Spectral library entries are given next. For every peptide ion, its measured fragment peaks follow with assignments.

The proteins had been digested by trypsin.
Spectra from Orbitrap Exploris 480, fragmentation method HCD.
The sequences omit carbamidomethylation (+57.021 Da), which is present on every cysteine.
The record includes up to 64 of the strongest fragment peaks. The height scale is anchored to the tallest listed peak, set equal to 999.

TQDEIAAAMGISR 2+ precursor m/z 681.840
- 101.071 | 72 = Q immonium,
- 102.055 | 65 = E immonium,
- 119.082 | 274,
- 120.081 | 591,
- 129.102 | 176,
- 130.086 | 135,
- 136.076 | 614,
- 147.113 | 194,
- 155.081 | 108,
- 175.107 | 72,
- 175.120 | 83 = y1,
- 185.092 | 104,
- 186.087 | 172,
- 191.117 | 81,
- 195.076 | 134,
- 201.123 | 83,
- 202.120 | 63 = a2,
- 203.102 | 152,
- 224.139 | 70,
- 230.113 | 532 = b2,
- 244.165 | 162,
- 245.098 | 210,
- 246.180 | 108,
- 268.165 | 70,
- 299.137 | 68,
- 332.160 | 124,
- 334.141 | 65,
- 345.140 | 201 = b3,
- 358.164 | 73,
- 432.257 | 123 = y4,
- 474.183 | 306 = b4,
- 563.296 | 145 = y5,
- 575.282 | 170,
- 609.261 | 79,
- 634.334 | 265 = y6,
- 635.326 | 101,
- 653.411 | 173,
- 705.370 | 470 = y7,
- 706.365 | 180,
- 756.333 | 130,
- 757.346 | 128,
- 759.368 | 63,
- 765.386 | 75,
- 776.407 | 999 = y8,
- 805.420 | 76,
- 827.378 | 158,
- 828.392 | 113,
- 878.406 | 154,
- 889.495 | 358 = y9,
- 904.463 | 85,
- 905.471 | 477,
- 920.404 | 75,
- 936.456 | 84,
- 942.397 | 264,
- 949.442 | 150,
- 1007.492 | 132,
- 1013.434 | 232,
- 1018.536 | 230 = y10,
- 1078.533 | 109,
- 1096.507 | 87,
- 1115.520 | 63,
- 1116.495 | 89,
- 1133.560 | 801 = y11,
- 1160.502 | 155
Confidence: 0.99

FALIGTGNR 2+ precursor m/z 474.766
- 101.071 | 48,
- 110.071 | 191,
- 120.080 | 646 = F immonium,
- 129.102 | 62,
- 136.075 | 112,
- 143.117 | 33 = internal IG-CO,
- 147.112 | 40,
- 157.133 | 44 = internal AL-CO,
- 159.112 | 54,
- 169.133 | 31,
- 171.112 | 36 = internal IG,
- 173.128 | 30,
- 175.118 | 163 = y1,
- 183.112 | 34,
- 185.128 | 37 = internal AL,
- 185.163 | 59,
- 187.107 | 72,
- 187.142 | 50,
- 191.117 | 314 = a2,
- 199.180 | 342 = internal LI-CO,
- 201.122 | 35,
- 219.112 | 672 = b2,
- 223.154 | 61,
- 227.175 | 120 = internal LI,
- 233.164 | 49,
- 235.143 | 35,
- 244.164 | 72,
- 251.149 | 52,
- 268.165 | 99,
- 287.174 | 72,
- 332.196 | 302 = b3,
- 346.181 | 44 = y3,
- 379.173 | 31,
- 442.720 | 32,
- 447.230 | 88 = y4,
- 485.283 | 70,
- 486.229 | 37,
- 487.228 | 38 = y5-NH3,
- 504.250 | 999 = y5,
- 519.251 | 33,
- 522.302 | 32,
- 541.282 | 51,
- 549.279 | 158,
- 575.308 | 42,
- 585.832 | 55,
- 598.370 | 52,
- 599.335 | 38,
- 617.334 | 610 = y6,
- 623.347 | 30,
- 631.350 | 30,
- 632.340 | 46,
- 642.374 | 36,
- 662.361 | 93,
- 678.354 | 32,
- 688.394 | 61,
- 689.341 | 50,
- 697.424 | 30,
- 724.395 | 155,
- 730.418 | 413 = y7,
- 747.385 | 29,
- 761.425 | 34,
- 801.453 | 152 = y8,
- 848.467 | 49,
- 849.460 | 31
Confidence: 0.99